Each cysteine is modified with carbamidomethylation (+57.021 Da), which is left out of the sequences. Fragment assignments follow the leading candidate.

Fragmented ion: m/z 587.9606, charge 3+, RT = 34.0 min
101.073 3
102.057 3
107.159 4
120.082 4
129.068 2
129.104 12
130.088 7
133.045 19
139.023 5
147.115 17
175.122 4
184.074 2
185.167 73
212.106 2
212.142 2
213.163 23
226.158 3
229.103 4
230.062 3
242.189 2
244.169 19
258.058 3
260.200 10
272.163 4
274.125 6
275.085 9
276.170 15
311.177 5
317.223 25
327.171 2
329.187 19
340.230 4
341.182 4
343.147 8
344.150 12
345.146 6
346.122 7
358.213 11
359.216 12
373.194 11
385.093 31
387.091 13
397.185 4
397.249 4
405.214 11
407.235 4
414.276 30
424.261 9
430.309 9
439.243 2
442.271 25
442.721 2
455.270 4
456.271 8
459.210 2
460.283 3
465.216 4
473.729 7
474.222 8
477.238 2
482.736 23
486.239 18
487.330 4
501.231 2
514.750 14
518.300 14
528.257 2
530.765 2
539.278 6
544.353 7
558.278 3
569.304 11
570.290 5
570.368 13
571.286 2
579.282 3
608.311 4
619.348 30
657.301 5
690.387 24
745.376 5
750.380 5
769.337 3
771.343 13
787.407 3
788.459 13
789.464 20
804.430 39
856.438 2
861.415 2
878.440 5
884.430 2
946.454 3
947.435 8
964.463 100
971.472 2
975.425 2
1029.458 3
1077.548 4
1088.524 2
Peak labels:
ion	m/z
y1	147.115
y6	750.380
y7	878.440
b5	528.257
b6	657.301
b7	771.343
b8	884.430
b8 2+	442.721
y1-H2O	129.104
y1-NH3	130.088
y7-NH3	861.415
a8	856.438
Q immonium	101.073
E immonium	102.057
Peptide candidates:
- ARENGENIQDEM(ox)LVK [strong]
Molecular formula: C71H120N22O28S
Mass error: +13.4 ppm
Matched intensity: 8%
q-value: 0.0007
Protein's organism: Carnobacterium maltaromaticum
Measured neutral mass: 1760.860 Da
Order taken from the database: A1-G5, D10-V14
Apparently also in the isolation window: VICNATLETR [z=2] - y1 175.122, b2 213.163, y2 276.170, b3 373.194, y3 405.214, y4 518.300, b5 558.278, y5 619.348, y6 690.387, y7 804.430, y8 964.463, y9 1077.548

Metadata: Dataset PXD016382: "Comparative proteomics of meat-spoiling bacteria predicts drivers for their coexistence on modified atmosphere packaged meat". Conditions of this sample: material: bacterial cells; medium: meat simulation medium; time: exponential growth phase. Proteolysis was carried out with trypsin. Acquisition details: instrument Q Exactive HF-X, fragmentation HCD.